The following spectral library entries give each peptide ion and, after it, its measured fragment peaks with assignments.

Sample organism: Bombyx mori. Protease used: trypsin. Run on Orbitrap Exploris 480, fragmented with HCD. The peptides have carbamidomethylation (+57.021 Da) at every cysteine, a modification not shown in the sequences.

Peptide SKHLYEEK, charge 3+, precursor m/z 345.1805
m=110.071 i=100 = imm(H)
m=129.102 i=65 = y1-H2O
m=130.086 i=29 = y1-NH3
m=136.076 i=59 = imm(Y)
m=138.066 i=6
m=139.087 i=5
m=143.118 i=15
m=147.113 i=34 = y1
m=158.093 i=5
m=171.114 i=5
m=175.119 i=26
m=177.101 i=7 = b3 2+
m=178.135 i=5
m=197.129 i=7
m=199.144 i=6
m=216.135 i=7 = b2
m=223.156 i=31 = internal-HL-CO
m=231.124 i=21
m=240.135 i=5
m=249.160 i=6
m=251.151 i=15 = internal-HL
m=258.145 i=20 = y2-H2O
m=259.145 i=6
m=265.119 i=6
m=276.156 i=12 = y2
m=288.204 i=13
m=301.176 i=6
m=326.825 i=15
m=327.813 i=6
m=328.198 i=6
m=335.182 i=14 = b3-H2O
m=353.194 i=12 = b3
m=387.188 i=19 = y3-H2O
m=405.199 i=7 = y3
m=409.707 i=6 = y6 2+
m=439.230 i=30
m=466.283 i=6 = b4
m=552.316 i=32
m=568.262 i=15 = y4
m=681.348 i=5 = y5
Confidence: confident, 99%

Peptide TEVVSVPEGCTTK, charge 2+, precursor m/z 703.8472
m=147.113 i=7 = y1
m=158.093 i=9
m=171.150 i=7
m=175.120 i=10
m=186.088 i=14
m=203.103 i=26 = a2
m=215.139 i=12
m=231.098 i=84 = b2
m=235.119 i=9
m=243.130 i=16
m=254.115 i=7
m=268.166 i=7
m=272.124 i=7
m=314.137 i=10
m=322.188 i=17
m=330.167 i=40 = b3
m=399.187 i=12
m=498.257 i=11 = b5-H2O
m=502.288 i=19
m=534.266 i=9
m=566.263 i=18 = y5
m=585.624 i=7
m=623.319 i=12
m=623.652 i=6
m=645.336 i=8
m=688.850 i=19
m=732.361 i=51
m=733.349 i=14
m=765.380 i=11
m=792.357 i=100 = y7
m=800.896 i=13
m=817.419 i=7
m=849.419 i=10
m=877.934 i=10
m=891.425 i=12 = y8
m=918.466 i=8
m=978.457 i=32 = y9
m=1019.518 i=8
m=1077.526 i=19 = y10
m=1176.597 i=7 = y11
Confidence: confident, 99%

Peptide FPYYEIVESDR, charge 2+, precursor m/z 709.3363
m=158.093 i=7 = y1-NH3
m=175.119 i=64 = y1
m=208.018 i=17
m=211.145 i=9
m=217.134 i=36 = a2
m=225.045 i=15
m=233.129 i=44 = internal-PY-CO
m=245.129 i=32 = b2
m=255.145 i=8
m=257.161 i=10
m=261.124 i=32 = internal-PY
m=272.172 i=8
m=273.123 i=8 = y2-NH3
m=293.113 i=6 = internal-YE
m=299.139 i=11
m=321.103 i=6
m=324.229 i=14
m=338.129 i=17
m=377.180 i=12 = y3
m=408.192 i=11 = b3
m=419.156 i=8
m=423.186 i=8
m=424.187 i=12 = internal-PYY
m=432.257 i=100
m=437.167 i=7
m=506.221 i=14 = y4
m=553.230 i=13 = internal-PYYE
m=605.290 i=31 = y5
m=635.803 i=11 = y10 2+
m=692.334 i=7
m=693.323 i=11
m=718.374 i=38 = y6
m=839.384 i=10
m=847.417 i=53 = y7
m=968.427 i=14
m=1010.481 i=84 = y8
m=1081.510 i=11
m=1173.545 i=71 = y9
m=1194.598 i=8
m=1270.598 i=13 = y10
Confidence: confident, 99%

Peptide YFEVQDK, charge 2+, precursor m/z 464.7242
m=101.071 i=6 = imm(Q)
m=102.055 i=4 = imm(E)
m=110.071 i=9
m=119.049 i=4
m=120.081 i=64 = imm(F)
m=129.102 i=24 = y1-H2O
m=130.086 i=14 = y1-NH3
m=131.118 i=4
m=136.076 i=100 = imm(Y)
m=147.113 i=19 = y1
m=175.120 i=6
m=178.087 i=6
m=189.124 i=12
m=201.123 i=5
m=204.135 i=8
m=249.124 i=9 = internal-FE-CO
m=249.161 i=8
m=262.140 i=9 = y2
m=263.114 i=5
m=273.160 i=26
m=277.120 i=8 = internal-FE
m=283.144 i=21 = a2
m=291.116 i=9
m=291.172 i=6
m=294.182 i=10
m=301.157 i=15
m=334.177 i=6
m=368.626 i=6
m=372.189 i=6 = y3-H2O
m=373.172 i=11 = y3-NH3
m=390.200 i=7 = y3
m=447.261 i=29
m=489.267 i=10 = y4
m=600.296 i=6 = y5-H2O
m=618.311 i=15 = y5
m=621.373 i=8
m=653.281 i=5
m=765.384 i=11 = y6
m=771.349 i=4
m=782.323 i=4
Confidence: confident, 99%